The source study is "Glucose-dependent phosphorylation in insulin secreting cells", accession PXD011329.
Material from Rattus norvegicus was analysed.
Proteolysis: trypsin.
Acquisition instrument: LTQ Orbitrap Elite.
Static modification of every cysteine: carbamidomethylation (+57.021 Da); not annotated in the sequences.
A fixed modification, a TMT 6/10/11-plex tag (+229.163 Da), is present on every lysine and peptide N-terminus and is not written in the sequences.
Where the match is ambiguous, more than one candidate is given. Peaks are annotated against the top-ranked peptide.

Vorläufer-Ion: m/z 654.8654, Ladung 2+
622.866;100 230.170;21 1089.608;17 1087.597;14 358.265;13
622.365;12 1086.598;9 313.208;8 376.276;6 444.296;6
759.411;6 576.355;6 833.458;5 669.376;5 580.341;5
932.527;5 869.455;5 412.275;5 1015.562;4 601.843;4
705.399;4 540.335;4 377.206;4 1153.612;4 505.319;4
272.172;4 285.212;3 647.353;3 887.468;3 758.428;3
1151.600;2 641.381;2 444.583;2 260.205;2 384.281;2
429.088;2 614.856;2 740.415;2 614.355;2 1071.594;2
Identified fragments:
| m/z | ion |
|---|---|
| 376.276 | y(1) |
| 505.319 | y(2) |
| 576.355 | y(3) |
| 705.399 | y(4) |
| 833.458 | y(5) |
| 932.527 | y(6) |
| 377.206 | b(1) |
| 358.265 | y(1)-H2O |
| 412.275 | b(2)-CH4SO |
| 540.335 | b(3)-CH4SO |
| 669.376 | b(4)-CH4SO |
| 740.415 | b(5)-CH4SO |
| 869.455 | b(6)-CH4SO |
| 622.866 | precursor-CH4SO²⁺ |
| 230.170 | tag ion |
Assignment: M[Oxidation]VQEAEK - 0.90
Formula: C50[13C]8H99N11[15N]2O18S | Monoisotopic mass: 1307.7161 Da | Mass error: +0.1 ppm | Cleavages seen: 6 of 6 | Neutral mass: 1307.716 Da | Stretches of unproven order: none